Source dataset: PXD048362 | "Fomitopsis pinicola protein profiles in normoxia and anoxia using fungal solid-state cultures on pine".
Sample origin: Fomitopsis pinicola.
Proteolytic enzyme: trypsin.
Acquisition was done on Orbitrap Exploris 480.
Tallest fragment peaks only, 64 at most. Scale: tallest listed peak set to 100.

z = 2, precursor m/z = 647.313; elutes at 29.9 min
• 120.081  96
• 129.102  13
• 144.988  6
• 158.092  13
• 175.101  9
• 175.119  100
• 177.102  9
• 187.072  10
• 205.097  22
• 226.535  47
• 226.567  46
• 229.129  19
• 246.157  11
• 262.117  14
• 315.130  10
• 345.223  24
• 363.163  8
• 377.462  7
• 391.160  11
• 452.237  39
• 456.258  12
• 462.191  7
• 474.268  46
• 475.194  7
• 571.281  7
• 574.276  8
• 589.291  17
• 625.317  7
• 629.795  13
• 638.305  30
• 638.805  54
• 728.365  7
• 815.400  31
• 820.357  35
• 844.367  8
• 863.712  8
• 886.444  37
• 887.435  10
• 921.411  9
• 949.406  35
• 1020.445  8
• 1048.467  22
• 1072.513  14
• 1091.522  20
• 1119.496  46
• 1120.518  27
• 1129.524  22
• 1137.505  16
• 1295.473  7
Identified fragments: y1 (175.119), y2 (246.157), y3 (345.223), y4 (474.268), y5 (589.291), y8++ (452.237), b2 (205.097), b3 (262.117), b4 (391.160), b5 (462.191), b8 (820.357), b9 (949.406), b10 (1048.467), b11 (1119.496), y1-NH3 (158.092), y2-NH3 (229.129), y4-H2O (456.258), y5-H2O (571.281), y6-NH3 (728.365), y7-NH3 (815.400), y8-NH3 (886.444), y10-NH3 (1072.513), y11-NH3 (1129.524), a2 (177.102), a4 (363.163), p-H2O++ (638.305), p-NH3++ (638.805), int. GE (187.072), int. GGEA (315.130), immonium F (120.081)
Sequence: FGGEASRDEVAR
Posterior probability: 99%
Formula: C53H84N18O20
Calculated monoisotopic mass: 1292.6109 Da
Share of listed intensity explained: 75%
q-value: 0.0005
Protein: Alcohol dehydrogenase iron-type/glycerol dehydrogenase GldA domain-containing protein (FOMPIDRAFT_1024639, S8FJF4)
Order not shown by the fragments: F1-G2, S6-R7